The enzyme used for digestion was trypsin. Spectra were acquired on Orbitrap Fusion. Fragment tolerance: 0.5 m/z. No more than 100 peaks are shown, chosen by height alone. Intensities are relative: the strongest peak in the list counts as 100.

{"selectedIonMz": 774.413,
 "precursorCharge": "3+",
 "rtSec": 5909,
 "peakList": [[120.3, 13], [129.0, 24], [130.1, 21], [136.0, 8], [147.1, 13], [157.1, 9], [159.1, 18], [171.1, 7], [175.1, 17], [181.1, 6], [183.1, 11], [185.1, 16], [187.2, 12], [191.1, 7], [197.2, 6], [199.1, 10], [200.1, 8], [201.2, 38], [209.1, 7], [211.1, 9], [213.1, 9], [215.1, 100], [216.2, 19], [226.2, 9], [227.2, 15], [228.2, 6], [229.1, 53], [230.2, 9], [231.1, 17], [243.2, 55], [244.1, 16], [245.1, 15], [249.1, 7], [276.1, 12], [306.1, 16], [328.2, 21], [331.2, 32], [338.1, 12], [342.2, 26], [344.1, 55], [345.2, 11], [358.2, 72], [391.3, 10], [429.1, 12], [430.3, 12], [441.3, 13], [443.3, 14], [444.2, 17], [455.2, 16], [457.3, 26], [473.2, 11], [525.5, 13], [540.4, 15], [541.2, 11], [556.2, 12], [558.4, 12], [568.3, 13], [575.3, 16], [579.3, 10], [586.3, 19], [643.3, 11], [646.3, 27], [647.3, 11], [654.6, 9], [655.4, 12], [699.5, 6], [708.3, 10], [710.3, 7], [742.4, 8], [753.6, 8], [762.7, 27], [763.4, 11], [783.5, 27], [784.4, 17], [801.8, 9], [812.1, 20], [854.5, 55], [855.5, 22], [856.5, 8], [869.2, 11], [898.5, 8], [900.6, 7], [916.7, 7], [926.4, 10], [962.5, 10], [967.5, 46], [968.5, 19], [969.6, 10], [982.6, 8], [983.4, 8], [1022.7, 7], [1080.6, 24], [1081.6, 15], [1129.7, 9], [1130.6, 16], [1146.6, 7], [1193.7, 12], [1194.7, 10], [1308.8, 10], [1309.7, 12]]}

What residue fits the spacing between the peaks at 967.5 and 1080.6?
Observed difference: 113.1. Matching residue: leucine or isoleucine (L/I). Residue mass: 113.1.

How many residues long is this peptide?
It contains 21 residues.

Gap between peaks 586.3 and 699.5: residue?
Observed difference: 113.2. Matching residue: leucine or isoleucine (L/I). Residue mass: 113.1.

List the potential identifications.
LEDLDLVSQDLLIAHAGELEK
P(correct): 99%
Runners-up: n/a

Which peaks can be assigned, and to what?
{"147.1": "y1", "215.1": "a2", "243.2": "b2", "276.1": "y2", "358.2": "b3", "568.3": "b5-H2O", "575.3": "y5", "586.3": "b5", "646.3": "y6", "647.3": "y6 isotope", "699.5": "b6", "762.7": "y14++", "783.5": "y7", "784.4": "y7 isotope", "812.1": "y15++", "854.5": "y8", "855.5": "y8 isotope", "967.5": "y9", "968.5": "y9 isotope", "982.6": "y18++", "1080.6": "y10", "1081.6": "y10 isotope", "1193.7": "y11", "1194.7": "y11 isotope", "1308.8": "y12"}

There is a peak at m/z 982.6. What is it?
The peak at m/z 982.6 belongs to y18++, i.e. the last 18 residues (LDLVSQDLLIAHAGELEK), charge 2+.

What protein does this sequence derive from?
DNA protection during starvation protein (dps, A0R692), residues 127 to 147.

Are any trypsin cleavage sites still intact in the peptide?
Count: 0.